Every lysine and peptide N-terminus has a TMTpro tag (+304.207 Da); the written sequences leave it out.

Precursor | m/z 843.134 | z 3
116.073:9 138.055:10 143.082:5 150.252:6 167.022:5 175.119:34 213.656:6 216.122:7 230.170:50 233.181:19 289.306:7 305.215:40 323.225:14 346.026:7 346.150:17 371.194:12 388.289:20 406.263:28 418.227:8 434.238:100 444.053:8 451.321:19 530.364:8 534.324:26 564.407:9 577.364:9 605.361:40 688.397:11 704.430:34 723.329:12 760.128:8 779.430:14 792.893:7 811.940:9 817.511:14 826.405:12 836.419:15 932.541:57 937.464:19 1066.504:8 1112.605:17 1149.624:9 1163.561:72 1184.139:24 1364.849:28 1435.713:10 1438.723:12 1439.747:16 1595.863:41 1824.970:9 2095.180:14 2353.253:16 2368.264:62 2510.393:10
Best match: TQAVLDKPETLSSDASTR
Match probability: 99%
Close rivals: none
Chemical formula: C95[13C]14H185N25[15N]4O38 | Bonds covered: 13 of 17 | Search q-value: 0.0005 | From protein: Very long-chain specific acyl-CoA dehydrogenase, mitochondrial (Acadvl, P50544) | Order not shown by the fragments: S12-D14, A15-T17
Assignments: [(434.238, "y4"), (1163.561, "y11"), (932.541, "b6"), (1595.863, "y12"), (305.215, "tag ion"), (605.361, "b3"), (175.119, "y1"), (704.430, "b4"), (1364.849, "b7"), (406.263, "b1"), (534.324, "b2"), (937.464, "y9"), (836.419, "y8"), (817.511, "b5"), (723.329, "y7"), (577.364, "a3"), (530.364, "internal-KP"), (1066.504, "y10")]

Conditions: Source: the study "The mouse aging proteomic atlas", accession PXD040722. In terms of species, the sample is from Mus musculus. Recorded for this sample: strain: C57BL/6J; genotype: wild type; mixed in run: ages 6, 15, 24 and 30 months. Proteolysis was carried out with trypsin. The data come from Orbitrap Fusion Lumos.